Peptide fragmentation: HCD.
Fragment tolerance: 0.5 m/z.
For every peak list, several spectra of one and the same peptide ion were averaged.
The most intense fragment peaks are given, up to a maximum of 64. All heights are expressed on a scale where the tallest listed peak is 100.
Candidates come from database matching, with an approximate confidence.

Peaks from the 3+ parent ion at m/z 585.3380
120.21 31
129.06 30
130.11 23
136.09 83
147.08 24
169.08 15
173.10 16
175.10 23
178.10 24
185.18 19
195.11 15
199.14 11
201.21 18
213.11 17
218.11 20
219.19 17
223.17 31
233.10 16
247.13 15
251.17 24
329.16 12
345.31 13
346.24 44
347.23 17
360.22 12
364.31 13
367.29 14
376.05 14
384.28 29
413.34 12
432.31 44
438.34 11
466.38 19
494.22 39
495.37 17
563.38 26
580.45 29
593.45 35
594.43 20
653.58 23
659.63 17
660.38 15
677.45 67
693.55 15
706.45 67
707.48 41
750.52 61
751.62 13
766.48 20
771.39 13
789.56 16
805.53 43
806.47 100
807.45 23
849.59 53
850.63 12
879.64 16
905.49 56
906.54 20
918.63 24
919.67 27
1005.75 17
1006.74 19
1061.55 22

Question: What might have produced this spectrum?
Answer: KVGVPVLGVVENMSGLR
Match confidence: high

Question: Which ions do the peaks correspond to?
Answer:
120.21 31 none
129.06 30 none
130.11 23 none
136.09 83 none
147.08 24 none
169.08 15 none
173.10 16 none
175.10 23 y1+
178.10 24 none
185.18 19 none
195.11 15 none
199.14 11 none
201.21 18 none
213.11 17 none
218.11 20 none
219.19 17 none
223.17 31 none
233.10 16 none
247.13 15 none
251.17 24 none
329.16 12 none
345.31 13 y3+
346.24 44 none
347.23 17 none
360.22 12 none
364.31 13 none
367.29 14 none
376.05 14 b8++
384.28 29 b4+
413.34 12 none
432.31 44 y4+
438.34 11 none
466.38 19 none
494.22 39 none
495.37 17 none
563.38 26 y5+
580.45 29 b6+
593.45 35 none
594.43 20 none
653.58 23 none
659.63 17 none
660.38 15 none
677.45 67 y6+
693.55 15 b7+
706.45 67 none
707.48 41 none
750.52 61 b8+
751.62 13 b8+ isotope
766.48 20 none
771.39 13 none
789.56 16 none
805.53 43 none
806.47 100 y7+
807.45 23 y7+ isotope
849.59 53 b9+
850.63 12 b9+ isotope
879.64 16 none
905.49 56 y8+
906.54 20 y8+ isotope
918.63 24 none
919.67 27 none
1005.75 17 none
1006.74 19 none
1061.55 22 y10+

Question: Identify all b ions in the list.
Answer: b4, b6, b7, b8 and b9.

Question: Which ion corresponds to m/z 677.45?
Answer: m/z 677.45 = y6+; the last 6 residues (NMSGLR), charge 1+.